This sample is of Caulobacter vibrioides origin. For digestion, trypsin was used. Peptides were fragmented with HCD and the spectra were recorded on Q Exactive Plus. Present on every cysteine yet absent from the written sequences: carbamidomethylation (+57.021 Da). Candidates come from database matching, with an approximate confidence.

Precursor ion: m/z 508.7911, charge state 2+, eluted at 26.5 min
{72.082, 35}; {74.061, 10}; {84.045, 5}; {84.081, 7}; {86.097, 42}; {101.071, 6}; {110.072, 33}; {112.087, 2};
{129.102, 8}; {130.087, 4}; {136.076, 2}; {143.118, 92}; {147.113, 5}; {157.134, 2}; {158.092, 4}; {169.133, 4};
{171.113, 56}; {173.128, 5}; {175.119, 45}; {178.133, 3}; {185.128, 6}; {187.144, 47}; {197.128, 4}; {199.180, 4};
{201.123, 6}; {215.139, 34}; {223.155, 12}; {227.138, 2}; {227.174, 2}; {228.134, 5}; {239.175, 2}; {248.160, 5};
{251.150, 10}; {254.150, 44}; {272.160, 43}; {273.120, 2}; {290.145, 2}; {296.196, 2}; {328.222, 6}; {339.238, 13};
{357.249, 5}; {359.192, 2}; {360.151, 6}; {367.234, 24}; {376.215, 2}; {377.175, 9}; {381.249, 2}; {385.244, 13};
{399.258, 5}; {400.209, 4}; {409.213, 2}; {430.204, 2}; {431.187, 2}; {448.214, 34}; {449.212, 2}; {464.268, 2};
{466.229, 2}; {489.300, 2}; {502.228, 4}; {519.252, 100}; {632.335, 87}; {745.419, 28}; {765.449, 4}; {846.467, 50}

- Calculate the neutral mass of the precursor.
  Applying (m/z − 1.00728) × 2 yields 1015.568 Da.

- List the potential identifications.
  AVTLIAASDR (firm)

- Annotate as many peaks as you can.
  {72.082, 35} [V immonium]; {74.061, 10} [T immonium]; {84.045, 5} [none]; {84.081, 7} [none]; {86.097, 42} [L/I immonium]; {101.071, 6} [none]; {110.072, 33} [none]; {112.087, 2} [R-17 immonium];
{129.102, 8} [none]; {130.087, 4} [none]; {136.076, 2} [none]; {143.118, 92} [a2]; {147.113, 5} [none]; {157.134, 2} [int(IA-28)]; {158.092, 4} [y1-17]; {169.133, 4} [none];
{171.113, 56} [b2]; {173.128, 5} [int(VT-28)]; {175.119, 45} [y1]; {178.133, 3} [none]; {185.128, 6} [int(IA)]; {187.144, 47} [int(TL-28)]; {197.128, 4} [int(TL-18)]; {199.180, 4} [int(LI-28)];
{201.123, 6} [int(VT)]; {215.139, 34} [int(TL)]; {223.155, 12} [none]; {227.138, 2} [none]; {227.174, 2} [int(LI)]; {228.134, 5} [none]; {239.175, 2} [none]; {248.160, 5} [none];
{251.150, 10} [none]; {254.150, 44} [b3-18]; {272.160, 43} [b3]; {273.120, 2} [y2-17]; {290.145, 2} [y2]; {296.196, 2} [none]; {328.222, 6} [int(TLI)]; {339.238, 13} [none];
{357.249, 5} [a4]; {359.192, 2} [none]; {360.151, 6} [y3-17]; {367.234, 24} [b4-18]; {376.215, 2} [none]; {377.175, 9} [y3]; {381.249, 2} [none]; {385.244, 13} [b4];
{399.258, 5} [int(TLIA)]; {400.209, 4} [none]; {409.213, 2} [none]; {430.204, 2} [y4-18]; {431.187, 2} [y4-17]; {448.214, 34} [y4]; {449.212, 2} [none]; {464.268, 2} [y9-18^2+];
{466.229, 2} [none]; {489.300, 2} [none]; {502.228, 4} [y5-17]; {519.252, 100} [y5]; {632.335, 87} [y6]; {745.419, 28} [y7]; {765.449, 4} [none]; {846.467, 50} [y8]

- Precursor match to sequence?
  With a calculated m/z of 508.7904, the error comes to +1.4 ppm.

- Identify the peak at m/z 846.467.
  Identity of m/z 846.467: y8 - the last 8 residues (TLIAASDR), charge 1+.

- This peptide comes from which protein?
  Myo-inositol-hexaphosphate 3-phosphohydrolase (CCNA_01353, A0A0H3C7P7), residues 427 to 436.